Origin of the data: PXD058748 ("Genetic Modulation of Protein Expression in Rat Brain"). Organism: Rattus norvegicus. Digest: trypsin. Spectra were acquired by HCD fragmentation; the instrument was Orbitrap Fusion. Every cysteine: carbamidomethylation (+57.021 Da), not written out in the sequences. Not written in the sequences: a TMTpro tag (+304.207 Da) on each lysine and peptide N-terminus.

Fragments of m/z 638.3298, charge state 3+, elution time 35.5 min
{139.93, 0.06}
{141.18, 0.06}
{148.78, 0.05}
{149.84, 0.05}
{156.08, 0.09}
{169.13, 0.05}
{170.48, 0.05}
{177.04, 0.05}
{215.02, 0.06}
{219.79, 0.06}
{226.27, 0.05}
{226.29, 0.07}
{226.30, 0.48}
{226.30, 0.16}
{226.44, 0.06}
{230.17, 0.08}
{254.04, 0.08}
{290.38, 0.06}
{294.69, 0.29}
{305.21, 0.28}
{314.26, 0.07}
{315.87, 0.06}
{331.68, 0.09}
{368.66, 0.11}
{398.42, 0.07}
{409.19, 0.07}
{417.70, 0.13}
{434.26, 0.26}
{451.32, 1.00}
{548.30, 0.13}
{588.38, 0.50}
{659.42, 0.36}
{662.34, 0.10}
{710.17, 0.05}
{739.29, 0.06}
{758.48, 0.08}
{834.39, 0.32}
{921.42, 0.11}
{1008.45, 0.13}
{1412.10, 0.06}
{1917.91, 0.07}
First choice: ENNGDSSM(+15.99)VAHK - 99%
Mods: oxidation on M8
Intensity explained: 59%
From protein: Protein phosphatase 1E (Ppm1e, Q80Z30)
Location: 453-464
Species: Rattus norvegicus
Neutral mass: 1911.968 Da
Order taken from the database: G4-D5
Marked peaks:
* 451.32 = y1
* 588.38 = y2
* 659.42 = y3
* 834.39 = b5
* 294.69 = y2++
* 305.21 = intact tag
* 434.26 = b1
* 548.30 = b2
* 1008.45 = b7
* 921.42 = b6
* 662.34 = b3
* 758.48 = y4